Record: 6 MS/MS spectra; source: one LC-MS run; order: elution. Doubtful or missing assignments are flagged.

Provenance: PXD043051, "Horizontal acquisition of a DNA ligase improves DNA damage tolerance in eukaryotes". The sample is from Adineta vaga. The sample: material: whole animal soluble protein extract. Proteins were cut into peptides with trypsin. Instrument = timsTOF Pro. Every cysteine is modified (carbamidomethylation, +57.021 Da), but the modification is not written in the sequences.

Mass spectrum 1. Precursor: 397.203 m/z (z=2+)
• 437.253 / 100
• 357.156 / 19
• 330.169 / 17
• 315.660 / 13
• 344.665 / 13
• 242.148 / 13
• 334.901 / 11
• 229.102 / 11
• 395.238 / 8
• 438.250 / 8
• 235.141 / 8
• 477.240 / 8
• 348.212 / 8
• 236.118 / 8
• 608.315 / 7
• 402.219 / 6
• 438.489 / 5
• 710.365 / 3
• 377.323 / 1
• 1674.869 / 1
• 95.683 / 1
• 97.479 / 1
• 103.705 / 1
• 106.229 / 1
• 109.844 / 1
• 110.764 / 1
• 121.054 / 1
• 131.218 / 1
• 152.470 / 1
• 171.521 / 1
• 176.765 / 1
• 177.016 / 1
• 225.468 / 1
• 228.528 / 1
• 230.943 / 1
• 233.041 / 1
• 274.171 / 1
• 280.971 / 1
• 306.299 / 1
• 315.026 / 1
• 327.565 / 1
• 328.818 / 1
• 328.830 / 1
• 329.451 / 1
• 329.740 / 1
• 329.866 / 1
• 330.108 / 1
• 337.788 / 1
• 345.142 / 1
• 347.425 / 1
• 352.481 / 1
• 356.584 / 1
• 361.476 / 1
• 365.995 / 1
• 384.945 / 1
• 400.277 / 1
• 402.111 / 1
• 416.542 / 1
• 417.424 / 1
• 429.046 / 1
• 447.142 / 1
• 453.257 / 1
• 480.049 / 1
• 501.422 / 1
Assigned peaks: none
ID: no confident match

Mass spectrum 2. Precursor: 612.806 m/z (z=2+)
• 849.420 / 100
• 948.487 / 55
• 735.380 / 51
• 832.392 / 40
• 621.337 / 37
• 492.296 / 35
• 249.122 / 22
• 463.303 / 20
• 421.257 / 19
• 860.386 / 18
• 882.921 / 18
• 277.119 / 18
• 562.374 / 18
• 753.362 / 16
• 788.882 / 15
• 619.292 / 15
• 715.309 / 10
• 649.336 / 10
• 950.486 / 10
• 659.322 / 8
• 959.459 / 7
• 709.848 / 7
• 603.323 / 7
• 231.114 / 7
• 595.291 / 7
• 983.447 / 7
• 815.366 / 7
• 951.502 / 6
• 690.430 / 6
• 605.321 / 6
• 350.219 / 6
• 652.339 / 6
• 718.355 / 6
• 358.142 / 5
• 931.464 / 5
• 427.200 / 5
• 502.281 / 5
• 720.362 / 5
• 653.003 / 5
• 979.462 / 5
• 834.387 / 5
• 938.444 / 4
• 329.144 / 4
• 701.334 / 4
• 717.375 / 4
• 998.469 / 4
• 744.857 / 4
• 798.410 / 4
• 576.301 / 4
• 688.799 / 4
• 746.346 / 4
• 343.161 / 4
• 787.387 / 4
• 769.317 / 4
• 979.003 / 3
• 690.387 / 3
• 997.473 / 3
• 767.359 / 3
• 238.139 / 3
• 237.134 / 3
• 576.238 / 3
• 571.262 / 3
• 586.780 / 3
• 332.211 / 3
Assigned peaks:
* 421.257 = y(3)+
* 492.296 = y(4)+
* 621.337 = y(5)+
* 735.380 = y(6)+
* 849.420 = y(7)+
* 948.487 = y(8)+
* 277.119 = b(2)+
* 603.323 = y(5)-H2O+
* 717.375 = y(6)-H2O+
* 718.355 = y(6)-NH3+
* 832.392 = y(7)-NH3+
* 931.464 = y(8)-NH3+
* 715.309 = b(6)-H2O+
* 249.122 = a(2)+
ID: EFVNNEAFVR
Certainty: very high, 99%
Modifications: none
Elemental formula: C55H81N15O17
Calculated monoisotopic mass: 1223.5935 Da
Explained intensity: 55%

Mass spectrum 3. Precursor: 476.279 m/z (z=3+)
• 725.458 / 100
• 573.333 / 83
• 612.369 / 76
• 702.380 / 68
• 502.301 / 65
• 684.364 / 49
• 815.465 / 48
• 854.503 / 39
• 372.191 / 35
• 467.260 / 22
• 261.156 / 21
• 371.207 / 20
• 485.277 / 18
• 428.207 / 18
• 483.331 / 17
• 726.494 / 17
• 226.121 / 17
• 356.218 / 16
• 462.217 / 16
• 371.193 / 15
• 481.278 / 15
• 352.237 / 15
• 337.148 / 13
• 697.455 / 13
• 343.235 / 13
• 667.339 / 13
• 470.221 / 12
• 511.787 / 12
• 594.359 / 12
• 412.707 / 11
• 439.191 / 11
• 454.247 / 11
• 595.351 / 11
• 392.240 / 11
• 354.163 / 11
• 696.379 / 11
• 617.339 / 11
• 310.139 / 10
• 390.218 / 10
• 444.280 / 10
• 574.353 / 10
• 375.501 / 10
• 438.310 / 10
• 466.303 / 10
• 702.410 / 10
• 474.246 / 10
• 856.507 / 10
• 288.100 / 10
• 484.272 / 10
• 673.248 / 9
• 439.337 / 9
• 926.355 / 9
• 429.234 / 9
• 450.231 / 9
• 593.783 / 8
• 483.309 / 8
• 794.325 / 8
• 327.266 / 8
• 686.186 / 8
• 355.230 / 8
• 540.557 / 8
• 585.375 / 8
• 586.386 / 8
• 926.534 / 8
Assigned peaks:
* 261.156 = y(2)+
* 502.301 = y(4)+
* 573.333 = y(5)+
* 702.380 = y(6)+
* 815.465 = y(7)+
* 483.331 = b(4)+
* 612.369 = b(5)+
* 725.458 = b(6)+
* 854.503 = b(7)+
* 371.207 = y(3)-H2O+
* 372.191 = y(3)-NH3+
* 485.277 = y(4)-NH3+
* 684.364 = y(6)-H2O+
* 352.237 = b(3)-H2O+
* 466.303 = b(4)-NH3+
* 594.359 = b(5)-H2O+
* 595.351 = b(5)-NH3+
* 356.218 = internal LEL
* 371.193 = internal QLE
ID: KLQLELEALQNK
Certainty: very high, 99%
Modifications: none
Elemental formula: C63H111N17O20
Calculated monoisotopic mass: 1425.8191 Da
Explained intensity: 59%

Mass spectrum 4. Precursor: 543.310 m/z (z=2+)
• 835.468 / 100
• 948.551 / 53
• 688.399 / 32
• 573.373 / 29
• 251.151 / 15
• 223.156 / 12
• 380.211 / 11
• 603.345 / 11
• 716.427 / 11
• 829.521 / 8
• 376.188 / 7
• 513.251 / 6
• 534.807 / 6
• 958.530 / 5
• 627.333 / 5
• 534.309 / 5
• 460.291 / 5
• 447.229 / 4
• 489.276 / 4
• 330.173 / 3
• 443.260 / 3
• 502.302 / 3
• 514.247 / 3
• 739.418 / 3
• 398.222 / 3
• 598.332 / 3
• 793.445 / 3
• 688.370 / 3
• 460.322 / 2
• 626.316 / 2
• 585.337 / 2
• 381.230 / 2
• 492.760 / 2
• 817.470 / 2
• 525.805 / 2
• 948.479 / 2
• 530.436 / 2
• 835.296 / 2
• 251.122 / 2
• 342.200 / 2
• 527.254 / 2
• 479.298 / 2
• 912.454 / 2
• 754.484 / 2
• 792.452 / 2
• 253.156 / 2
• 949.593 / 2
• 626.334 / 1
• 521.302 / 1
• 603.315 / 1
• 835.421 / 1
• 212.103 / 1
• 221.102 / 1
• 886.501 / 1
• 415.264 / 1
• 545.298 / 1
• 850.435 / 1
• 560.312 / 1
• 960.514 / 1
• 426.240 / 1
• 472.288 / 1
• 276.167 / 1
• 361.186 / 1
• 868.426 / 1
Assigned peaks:
* 276.167 = y(2)+
* 460.291 = y(4)+
* 573.373 = y(5)+
* 688.399 = y(6)+
* 835.468 = y(7)+
* 948.551 = y(8)+
* 251.151 = b(2)+
* 398.222 = b(3)+
* 513.251 = b(4)+
* 626.334 = b(5)+
* 739.418 = b(6)+
* 330.173 = y(3)-NH3+
* 443.260 = y(4)-NH3+
* 380.211 = b(3)-H2O+
* 792.452 = b(7)-H2O+
* 223.156 = a(2)+
* 598.332 = a(5)+
* 534.309 = precursor-H2O++
* 342.200 = internal DII
* 376.188 = internal LFD
* 534.807 = precursor-H2O++ iso1
ID: HLFDIIATR
Certainty: very high, 99%
Modifications: none
Elemental formula: C50H80N14O13
Calculated monoisotopic mass: 1084.6029 Da
Explained intensity: 73%

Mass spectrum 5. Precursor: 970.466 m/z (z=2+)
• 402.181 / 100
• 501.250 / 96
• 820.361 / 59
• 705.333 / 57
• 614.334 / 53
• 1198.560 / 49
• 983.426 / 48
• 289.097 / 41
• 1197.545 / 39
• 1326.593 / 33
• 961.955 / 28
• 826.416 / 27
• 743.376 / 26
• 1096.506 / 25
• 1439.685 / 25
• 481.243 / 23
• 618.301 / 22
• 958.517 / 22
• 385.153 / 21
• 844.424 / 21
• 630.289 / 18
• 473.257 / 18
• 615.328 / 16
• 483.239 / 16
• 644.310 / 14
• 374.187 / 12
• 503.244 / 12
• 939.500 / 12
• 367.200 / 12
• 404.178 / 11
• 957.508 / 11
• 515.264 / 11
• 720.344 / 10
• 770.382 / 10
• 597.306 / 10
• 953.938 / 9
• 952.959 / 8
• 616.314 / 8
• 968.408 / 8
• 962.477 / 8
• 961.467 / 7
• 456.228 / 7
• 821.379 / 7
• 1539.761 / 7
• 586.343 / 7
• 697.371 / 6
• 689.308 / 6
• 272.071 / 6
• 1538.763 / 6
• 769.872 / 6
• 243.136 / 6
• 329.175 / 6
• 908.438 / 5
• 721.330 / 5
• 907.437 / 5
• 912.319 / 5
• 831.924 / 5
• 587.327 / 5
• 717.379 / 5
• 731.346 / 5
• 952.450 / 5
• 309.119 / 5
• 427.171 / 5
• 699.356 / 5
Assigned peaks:
* 367.200 = y(3)+
* 481.243 = y(4)+
* 618.301 = y(5)+
* 705.333 = y(6)+
* 820.361 = y(7)+
* 983.426 = y(8)+
* 1096.506 = y(9)+
* 1197.545 = y(10)+
* 1326.593 = y(11)+
* 1439.685 = y(12)+
* 720.344 = y(12)++
* 1538.763 = y(13)+
* 769.872 = y(13)++
* 826.416 = y(14)++
* 289.097 = b(2)+
* 402.181 = b(3)+
* 501.250 = b(4)+
* 614.334 = b(5)+
* 743.376 = b(6)+
* 844.424 = b(7)+
* 957.508 = b(8)+
* 272.071 = b(2)-NH3+
* 385.153 = b(3)-NH3+
* 483.239 = b(4)-H2O+
* 597.306 = b(5)-NH3+
* 939.500 = b(8)-H2O+
* 374.187 = a(3)+
* 473.257 = a(4)+
* 586.343 = a(5)+
* 961.467 = precursor-H2O++
* 961.955 = precursor-NH3++
* 243.136 = internal LE
* 1539.761 = y(13)+ iso1
ID: CQLVLETLYDSHNGYK
Certainty: very high, 99%
Modifications: only the fixed ones
Elemental formula: C85H130N22O28S
Calculated monoisotopic mass: 1938.9146 Da
Explained intensity: 75%

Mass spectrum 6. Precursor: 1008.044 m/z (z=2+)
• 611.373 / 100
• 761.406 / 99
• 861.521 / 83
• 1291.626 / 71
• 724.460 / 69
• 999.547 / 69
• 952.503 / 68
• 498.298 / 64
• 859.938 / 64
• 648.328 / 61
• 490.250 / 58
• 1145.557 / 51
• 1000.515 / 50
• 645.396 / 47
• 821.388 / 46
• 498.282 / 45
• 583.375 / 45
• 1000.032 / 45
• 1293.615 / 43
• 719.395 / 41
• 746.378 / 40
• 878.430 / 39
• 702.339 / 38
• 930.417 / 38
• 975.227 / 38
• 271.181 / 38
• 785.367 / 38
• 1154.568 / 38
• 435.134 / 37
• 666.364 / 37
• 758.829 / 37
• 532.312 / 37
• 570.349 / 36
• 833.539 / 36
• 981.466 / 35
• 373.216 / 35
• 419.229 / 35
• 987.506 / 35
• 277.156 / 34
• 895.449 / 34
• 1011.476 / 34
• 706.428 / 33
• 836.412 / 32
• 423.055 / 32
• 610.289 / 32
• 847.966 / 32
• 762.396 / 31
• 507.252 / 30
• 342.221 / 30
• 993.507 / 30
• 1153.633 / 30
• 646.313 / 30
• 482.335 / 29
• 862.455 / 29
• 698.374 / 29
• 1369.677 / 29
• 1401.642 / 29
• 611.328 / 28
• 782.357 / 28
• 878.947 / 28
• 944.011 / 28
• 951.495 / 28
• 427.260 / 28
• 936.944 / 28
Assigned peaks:
* 490.250 = y(4)+
* 648.328 = y(6)+
* 761.406 = y(7)+
* 862.455 = y(8)+
* 1154.568 = y(10)+
* 1291.626 = y(11)+
* 646.313 = y(11)++
* 951.495 = y(17)++
* 427.260 = b(4)+
* 498.298 = b(5)+
* 611.373 = b(6)+
* 724.460 = b(7)+
* 861.521 = b(8)+
* 1153.633 = b(10)+
ID: LLAEALLHYETLSADEVK
Certainty: very high, 99%
Modifications: none
Elemental formula: C91H147N21O30
Calculated monoisotopic mass: 2014.0623 Da
Explained intensity: 29%